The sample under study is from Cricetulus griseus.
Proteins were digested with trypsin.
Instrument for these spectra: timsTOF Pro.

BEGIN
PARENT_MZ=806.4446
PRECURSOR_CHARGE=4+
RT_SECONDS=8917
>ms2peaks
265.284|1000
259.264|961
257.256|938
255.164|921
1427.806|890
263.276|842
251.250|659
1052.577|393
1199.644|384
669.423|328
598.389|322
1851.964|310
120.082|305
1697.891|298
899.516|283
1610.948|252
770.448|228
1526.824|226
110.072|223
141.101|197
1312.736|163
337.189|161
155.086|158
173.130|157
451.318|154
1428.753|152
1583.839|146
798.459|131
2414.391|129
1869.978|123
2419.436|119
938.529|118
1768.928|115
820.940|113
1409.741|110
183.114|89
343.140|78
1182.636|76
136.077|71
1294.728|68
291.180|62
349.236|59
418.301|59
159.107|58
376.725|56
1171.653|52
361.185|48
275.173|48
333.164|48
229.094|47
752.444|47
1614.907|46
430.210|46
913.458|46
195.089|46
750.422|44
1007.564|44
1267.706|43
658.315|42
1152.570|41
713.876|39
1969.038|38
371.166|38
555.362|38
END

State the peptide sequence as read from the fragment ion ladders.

Neutral mass 3221.749 Da (precursor m/z 806.4446, 4+).

y series from the C-terminal end, starting value H2O + H+ (19.018):
y1 451.318: +432.300 = K(+304.21)
y2 598.389: +147.071 = F
y3 669.423: +71.034 = A
y4 798.459: +129.036 = E
y5 899.516: +101.057 = T
Beyond the last y ion, up to the whole peptide (MH+): 2323.24 = residues left unassigned

The b ladder begins at 1.007 (a proton) and is read from the N-terminus:
b1 418.301: +417.294 = L/I with the terminal +304.21
b2 555.362: +137.061 = H
b ion 770.448: +215.086 = maybe N + T, or Q + S; order not shown
b ion 938.529: +168.081 = maybe A + P; order not shown
b ion 1052.577: +114.048 = N
b ion 1199.644: +147.067 = F
b ion 1312.736: +113.092 = L/I
b ion 1526.824: +214.088 = maybe D + V; order not shown
b ion 1583.839: +57.015 = G
b ion 1697.891: +114.052 = a gap consistent with N, or G + G
b ion 1768.928: +71.037 = A
b ion 1869.978: +101.050 = T
b ion 1969.038: +99.060 = V

Between the cleavages of b 1969.038 and y 899.516, by the precursor mass: 355.21 = residues left unassigned

Combined: [TMTpro]-LH[215.086 Da][168.081 Da]NFL[214.088 Da]G[114.052 Da]ATV[355.21 Da]TEAFK[TMTpro]. These steps give only the mass of each gap. L is written for L/I.

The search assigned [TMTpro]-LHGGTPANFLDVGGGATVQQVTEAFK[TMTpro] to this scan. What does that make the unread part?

215.086: GGT, 215.091 by calculation
168.081: PA, 168.090 by calculation
214.088: DV, 214.095 by calculation
114.052: GG, 114.043 by calculation
355.21: QQV, 355.186 by calculation
The peptide's calculated mass is 3221.733 Da.

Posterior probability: 99%
What each peak is:
y1: 451.318
y2: 598.389
y3: 669.423
y4: 798.459
y5: 899.516
b1: 418.301
b2: 555.362
b5: 770.448
b7: 938.529
b8: 1052.577
b9: 1199.644
b10: 1312.736
b12: 1526.824
b13: 1583.839
b14++: 820.940
b15: 1697.891
b16: 1768.928
b17: 1869.978
b18: 1969.038
y2-NH3++: 291.180
b5-H2O: 752.444
b5-H2O++: 376.725
b9-NH3: 1182.636
b10-H2O: 1294.728
b11-H2O: 1409.741
b17-H2O: 1851.964
a9: 1171.653
internal PANF: 430.210
internal PANFLD: 658.315
Imm-H: 110.072
Imm-F: 120.082